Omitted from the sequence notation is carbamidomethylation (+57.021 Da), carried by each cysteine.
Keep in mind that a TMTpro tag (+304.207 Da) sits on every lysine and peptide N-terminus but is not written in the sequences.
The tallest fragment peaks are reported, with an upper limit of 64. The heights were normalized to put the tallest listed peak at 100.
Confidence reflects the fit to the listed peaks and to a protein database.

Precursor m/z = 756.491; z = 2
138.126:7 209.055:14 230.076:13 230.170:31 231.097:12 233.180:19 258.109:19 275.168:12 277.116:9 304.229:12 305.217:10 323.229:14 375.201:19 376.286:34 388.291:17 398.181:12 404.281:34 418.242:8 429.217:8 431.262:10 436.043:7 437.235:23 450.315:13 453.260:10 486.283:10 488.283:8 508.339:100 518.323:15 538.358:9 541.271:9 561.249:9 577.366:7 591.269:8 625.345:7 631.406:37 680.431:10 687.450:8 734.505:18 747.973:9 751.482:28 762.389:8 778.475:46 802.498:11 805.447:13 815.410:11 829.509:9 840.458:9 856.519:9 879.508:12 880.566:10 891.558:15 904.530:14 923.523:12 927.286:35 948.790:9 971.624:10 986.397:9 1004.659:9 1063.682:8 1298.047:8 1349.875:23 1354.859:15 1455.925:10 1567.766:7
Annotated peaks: 508.339 y2 +GK; 734.505 y4 +IL; 404.281 b1 +V; 518.323 b2 +N; 631.406 b3 +L; 778.475 b4 +F; 891.558 b5 +I; 376.286 a1; 747.973 parent-17(2+); 375.201 int. NLF; 431.262 int. FILG; 488.283 int. NLFI
Peptide call: VNLFILGK
Assignment confidence: secure, 99%
Lower-ranked matches: none
Chemical formula: C60[13C]14H124N12[15N]4O16
Theoretical neutral mass: 1510.9732 Da
Intensity explained: 35%
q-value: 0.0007
Protein's organism: Homo sapiens
Order not fixed by the main ion series: G7-K8

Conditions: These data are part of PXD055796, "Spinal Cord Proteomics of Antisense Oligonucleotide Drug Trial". The material is from Homo sapiens. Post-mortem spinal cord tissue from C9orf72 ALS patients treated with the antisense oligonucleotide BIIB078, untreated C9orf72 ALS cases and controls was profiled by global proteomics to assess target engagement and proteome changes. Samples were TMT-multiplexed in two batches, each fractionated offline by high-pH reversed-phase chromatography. Sample details: run type: fraction series; material: spinal cord tissue; extract: high-pH reversed-phase peptide fraction; fraction: 60. Digestion protease: trypsin. Spectra were acquired by HCD fragmentation; the instrument was Orbitrap Astral.